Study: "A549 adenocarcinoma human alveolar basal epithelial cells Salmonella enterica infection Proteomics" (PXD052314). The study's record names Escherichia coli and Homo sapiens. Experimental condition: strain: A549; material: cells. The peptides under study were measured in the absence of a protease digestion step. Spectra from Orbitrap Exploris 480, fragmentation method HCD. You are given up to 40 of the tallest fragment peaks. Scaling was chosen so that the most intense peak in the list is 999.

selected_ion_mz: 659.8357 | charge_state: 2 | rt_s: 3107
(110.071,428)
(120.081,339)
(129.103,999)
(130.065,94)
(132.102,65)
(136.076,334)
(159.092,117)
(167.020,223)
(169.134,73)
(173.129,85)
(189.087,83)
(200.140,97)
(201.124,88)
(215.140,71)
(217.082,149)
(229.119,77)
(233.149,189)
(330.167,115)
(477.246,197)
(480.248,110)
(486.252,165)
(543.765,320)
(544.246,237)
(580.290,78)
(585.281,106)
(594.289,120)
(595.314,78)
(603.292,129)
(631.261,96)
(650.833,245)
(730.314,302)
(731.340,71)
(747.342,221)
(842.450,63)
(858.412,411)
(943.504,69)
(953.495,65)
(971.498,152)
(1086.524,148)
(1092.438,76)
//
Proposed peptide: EREEWKLDTL 99%
Molecular formula: C58H91N15O20; Error: +0.3 ppm; Explained intensity: 46%; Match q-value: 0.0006; Neutral mass: 1317.657 Da
Peak assignments:
* 132.10 = y1
* 159.09 = immonium W
* 189.09 = int. DT-CO
* 201.12 = int. LD-CO
* 215.14 = y2-H2O
* 217.08 = int. DT
* 229.12 = int. LD
* 233.15 = y2
* 330.17 = y3-H2O
* 477.25 = b7-H2O++
* 486.25 = b7++
* 543.77 = b8++
* 585.28 = b9-H2O++
* 594.29 = b9++
* 595.31 = y9++
* 650.83 = precursor-H2O++
* 730.31 = b5
* 858.41 = b6
* 943.50 = a7
* 971.50 = b7
* 1086.52 = b8